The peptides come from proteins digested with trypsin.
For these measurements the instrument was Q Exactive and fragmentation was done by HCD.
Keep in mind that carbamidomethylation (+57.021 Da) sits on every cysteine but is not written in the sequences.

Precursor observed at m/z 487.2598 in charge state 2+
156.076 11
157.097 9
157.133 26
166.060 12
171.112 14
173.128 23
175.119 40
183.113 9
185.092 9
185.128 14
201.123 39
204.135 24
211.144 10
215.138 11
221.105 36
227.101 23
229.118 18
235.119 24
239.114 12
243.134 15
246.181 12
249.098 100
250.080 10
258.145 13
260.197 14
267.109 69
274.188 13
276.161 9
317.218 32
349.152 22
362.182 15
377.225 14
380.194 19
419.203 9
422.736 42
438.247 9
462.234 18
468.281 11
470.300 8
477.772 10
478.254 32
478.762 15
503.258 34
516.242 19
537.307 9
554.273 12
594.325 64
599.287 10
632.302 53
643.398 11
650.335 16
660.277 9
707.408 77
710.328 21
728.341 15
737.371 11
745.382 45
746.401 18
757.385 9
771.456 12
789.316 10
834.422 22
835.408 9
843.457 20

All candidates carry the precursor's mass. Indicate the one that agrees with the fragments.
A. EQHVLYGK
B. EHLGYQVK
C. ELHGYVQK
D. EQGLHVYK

(B)

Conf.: 99%
Labelled peaks: 239.114 (a2); 246.181 (y2); 249.098 (b2-H2O); 267.109 (b2); 349.152 (int. GYQ); 362.182 (b3-H2O); 380.194 (b3); 419.203 (b4-H2O); 422.736 (y7²⁺); 462.234 (int. LGYQ); 478.254 (p-H2O²⁺); 537.307 (y4); 594.325 (y5); 707.408 (y6); 710.328 (b6-H2O); 728.341 (b6)